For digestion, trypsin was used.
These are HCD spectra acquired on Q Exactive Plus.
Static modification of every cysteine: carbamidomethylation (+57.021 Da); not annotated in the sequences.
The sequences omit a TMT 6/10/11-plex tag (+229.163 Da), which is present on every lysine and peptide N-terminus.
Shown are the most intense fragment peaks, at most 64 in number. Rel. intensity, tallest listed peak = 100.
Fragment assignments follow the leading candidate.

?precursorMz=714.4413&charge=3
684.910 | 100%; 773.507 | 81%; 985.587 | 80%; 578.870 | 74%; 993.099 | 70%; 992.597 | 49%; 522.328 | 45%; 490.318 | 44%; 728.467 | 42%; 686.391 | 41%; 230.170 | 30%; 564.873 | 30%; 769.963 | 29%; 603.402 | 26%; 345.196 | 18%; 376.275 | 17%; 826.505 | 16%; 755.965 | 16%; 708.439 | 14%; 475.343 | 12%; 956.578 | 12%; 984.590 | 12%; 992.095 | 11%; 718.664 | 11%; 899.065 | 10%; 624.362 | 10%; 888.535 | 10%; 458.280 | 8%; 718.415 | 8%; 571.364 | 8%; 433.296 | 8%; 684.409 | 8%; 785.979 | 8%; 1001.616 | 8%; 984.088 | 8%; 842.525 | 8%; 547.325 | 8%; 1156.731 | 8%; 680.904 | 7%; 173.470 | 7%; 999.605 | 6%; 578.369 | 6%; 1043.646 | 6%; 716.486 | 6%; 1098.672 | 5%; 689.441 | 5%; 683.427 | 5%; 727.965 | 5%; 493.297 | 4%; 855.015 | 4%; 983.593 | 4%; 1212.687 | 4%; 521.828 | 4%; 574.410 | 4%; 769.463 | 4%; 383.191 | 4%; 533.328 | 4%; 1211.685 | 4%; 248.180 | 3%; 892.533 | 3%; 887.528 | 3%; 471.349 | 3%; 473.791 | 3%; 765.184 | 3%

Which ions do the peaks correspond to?
376.28  y1
433.30  y2
490.32  y3
603.40  y4
716.49  y5
773.51  y6
888.54  y7
985.59  y8
493.30  y8^2+
1098.67  y9
728.47  y10^2+
785.98  y11^2+
842.53  y12^2+
899.07  y13^2+
345.20  b1
458.28  b2
571.36  b3
686.39  b4
1043.65  b5
522.33  b5^2+
1156.73  b6
578.87  b6^2+
684.91  b8^2+
769.96  b10^2+
826.51  b11^2+
855.02  b12^2+
708.44  precursor-H2O^3+
383.19  int IPDG
471.35  int KI
683.43  int DKIP
230.17  cleaved tag

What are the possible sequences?
DLLDKIPDGLIGGK [almost certain]

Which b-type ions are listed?
b1, b2, b3, b4, b5, b6, b8, b10, b11 and b12.

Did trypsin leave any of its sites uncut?
Yes, 1: after K5.

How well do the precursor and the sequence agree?
That is an error of -2.6 ppm, since the calculated m/z is 714.4431.